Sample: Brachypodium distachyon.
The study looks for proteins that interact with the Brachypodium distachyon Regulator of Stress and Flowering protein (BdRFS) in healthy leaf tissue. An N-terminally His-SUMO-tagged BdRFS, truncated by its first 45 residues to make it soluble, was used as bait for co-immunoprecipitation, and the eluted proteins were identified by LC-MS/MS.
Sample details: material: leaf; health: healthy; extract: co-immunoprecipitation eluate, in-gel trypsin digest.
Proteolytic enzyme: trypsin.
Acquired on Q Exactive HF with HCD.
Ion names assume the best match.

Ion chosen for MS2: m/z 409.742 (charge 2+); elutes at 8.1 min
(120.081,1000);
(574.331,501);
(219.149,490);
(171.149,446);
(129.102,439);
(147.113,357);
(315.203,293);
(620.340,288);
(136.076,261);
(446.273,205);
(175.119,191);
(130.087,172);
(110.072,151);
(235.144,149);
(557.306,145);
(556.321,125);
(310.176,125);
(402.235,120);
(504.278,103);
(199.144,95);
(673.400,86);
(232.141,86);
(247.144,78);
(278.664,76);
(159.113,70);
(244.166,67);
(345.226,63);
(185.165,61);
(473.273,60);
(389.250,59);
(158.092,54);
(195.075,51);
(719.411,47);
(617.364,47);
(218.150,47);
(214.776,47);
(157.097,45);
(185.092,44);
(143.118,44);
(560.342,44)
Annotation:
m/z 120.081: immonium F
m/z 129.102: y1-H2O
m/z 130.087: y1-NH3
m/z 147.113: y1
m/z 157.097: int. SP-CO
m/z 171.149: a2
m/z 185.092: int. SP
m/z 199.144: b2
m/z 218.150: y2
m/z 219.149: int. VF-CO
m/z 247.144: int. VF
m/z 315.203: y3
m/z 402.235: y4
m/z 473.273: y5
m/z 504.278: b5
m/z 620.340: y6
m/z 719.411: y7
Best hit: VVFASPAK
Posterior probability: 0.99
Not ruled out: none close
Mods: none
Chemical formula: C39H63N9O10
Calculated monoisotopic mass: 817.4698 Da
Explained intensity: 60%
Protein match: Uncharacterized protein (LOC100837095, I1I3S9)
Residues: 43-50
Measured neutral mass: 817.469 Da